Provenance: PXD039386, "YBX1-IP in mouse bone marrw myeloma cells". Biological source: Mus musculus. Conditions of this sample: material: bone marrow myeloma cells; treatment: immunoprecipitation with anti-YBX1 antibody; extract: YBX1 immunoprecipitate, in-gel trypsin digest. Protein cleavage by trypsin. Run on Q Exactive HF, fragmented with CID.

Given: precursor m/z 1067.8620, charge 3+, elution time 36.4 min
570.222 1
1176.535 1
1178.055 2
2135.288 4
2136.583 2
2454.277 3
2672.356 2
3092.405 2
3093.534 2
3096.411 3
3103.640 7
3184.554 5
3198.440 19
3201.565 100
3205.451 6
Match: NTDQASMPDNTAAQKVSH(cam)LLGINVTDFTR
Assignment confidence: doubtful, 15%
Runners-up: NTDQASMPDNTAAQK(cam)VSHLLGINVTDFTR [doubtful, 10%]
Too few site-determining ions to place the modification firmly.
Precursor neutral mass: 3200.564 Da
Assignments, taking the likeliest candidate: 2454.277 y(22), 2672.356 y(24), 3201.565 precursor